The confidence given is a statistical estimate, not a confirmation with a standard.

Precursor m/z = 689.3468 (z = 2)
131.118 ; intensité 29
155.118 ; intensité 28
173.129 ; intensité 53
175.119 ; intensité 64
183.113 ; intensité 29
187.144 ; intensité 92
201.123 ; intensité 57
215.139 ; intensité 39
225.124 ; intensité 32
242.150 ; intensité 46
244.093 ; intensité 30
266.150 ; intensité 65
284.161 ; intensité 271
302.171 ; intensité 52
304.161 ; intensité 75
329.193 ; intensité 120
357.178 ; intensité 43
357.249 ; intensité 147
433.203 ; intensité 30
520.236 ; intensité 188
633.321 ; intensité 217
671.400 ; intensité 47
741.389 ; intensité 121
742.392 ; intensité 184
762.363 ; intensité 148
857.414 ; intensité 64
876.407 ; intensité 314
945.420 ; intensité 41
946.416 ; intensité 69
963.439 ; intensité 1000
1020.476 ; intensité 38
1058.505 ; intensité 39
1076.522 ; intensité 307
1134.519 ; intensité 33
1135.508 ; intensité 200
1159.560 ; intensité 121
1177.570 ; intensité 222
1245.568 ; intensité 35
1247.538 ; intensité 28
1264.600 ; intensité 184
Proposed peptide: LSTLSNELSEER
Probability correct: 99%
Mods: none
Formula: C56H96N16O24
Calculated monoisotopic mass: 1376.6783 Da
Mass error: +0.5 ppm
Intensity explained: 75%
Bond coverage: 11 of 11
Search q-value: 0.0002
Protein: Uncharacterized protein LOC113503122 (LOC113503122, A0A7E5WK74)
Location: 462-473
Species: Trichoplusia ni
Neutral mass: 1376.679 Da
Fragment ions: 175.119 y1+ | 304.161 y2+ | 433.203 y3+ | 520.236 y4+ | 633.321 y5+ | 762.363 y6+ | 876.407 y7+ | 963.439 y8+ | 1076.522 y9+ | 1177.570 y10+ | 1264.600 y11+ | 201.123 b2+ | 302.171 b3+ | 945.420 y8-H2O+ | 946.416 y8-NH3+ | 1058.505 y9-H2O+ | 1159.560 y10-H2O+ | 183.113 b2-H2O+ | 284.161 b3-H2O+ | 173.129 a2+ | 187.144 internal TL-CO | 215.139 internal TL | 244.093 internal NE | 357.178 internal NEL

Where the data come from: Species listed for the study: Spodoptera frugiperda and Trichoplusia ni. Recorded for this sample: strain: High Five; material: cells; extract: tryptic peptides, high pH reversed-phase prefractionated; method: MaxQuant Andromeda peak list, HCD FTMS. Proteins were subjected to digestion with trypsin. The peak lists were processed by MaxQuant, which moves fragments of known charge to their 1+ m/z.